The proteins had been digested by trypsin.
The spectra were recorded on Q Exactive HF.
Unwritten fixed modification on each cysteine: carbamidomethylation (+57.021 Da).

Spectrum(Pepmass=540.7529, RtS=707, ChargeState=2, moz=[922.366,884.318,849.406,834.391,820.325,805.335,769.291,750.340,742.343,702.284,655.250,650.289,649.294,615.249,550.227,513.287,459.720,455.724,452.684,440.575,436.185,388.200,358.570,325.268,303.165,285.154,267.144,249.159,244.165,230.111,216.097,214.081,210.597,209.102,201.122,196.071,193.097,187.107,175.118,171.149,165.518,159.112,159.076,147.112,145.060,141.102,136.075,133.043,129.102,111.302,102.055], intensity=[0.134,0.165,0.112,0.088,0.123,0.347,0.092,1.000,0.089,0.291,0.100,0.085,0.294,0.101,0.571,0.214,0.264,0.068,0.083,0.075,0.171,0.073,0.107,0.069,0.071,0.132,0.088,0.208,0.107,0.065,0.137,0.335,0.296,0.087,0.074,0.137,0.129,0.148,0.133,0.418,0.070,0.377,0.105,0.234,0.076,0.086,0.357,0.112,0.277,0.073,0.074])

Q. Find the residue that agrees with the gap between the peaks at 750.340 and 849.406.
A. With a residue mass of 99.068, valine (V) matches the gap of 99.066.

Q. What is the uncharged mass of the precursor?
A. Computed: 1079.491 Da. Method: (m/z − 1.00728) × 2.

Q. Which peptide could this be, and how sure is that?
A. GSSVTVNCEK
Reliability: 99%

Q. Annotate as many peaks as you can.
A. 147.112 [y1], 436.185 [y3], 550.227 [y4], 649.294 [y5], 750.340 [y6], 849.406 [y7], 145.060 [b2], 129.102 [y1-H2O], 459.720 [y8-H2O++], 214.081 [b3-H2O], 102.055 [immonium E], 133.043 [immonium C(cam)]

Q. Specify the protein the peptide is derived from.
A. AP-3 complex subunit beta (LOC116301072, A0A6P8IGS1, Actinia tenebrosa), residues 1041 to 1050.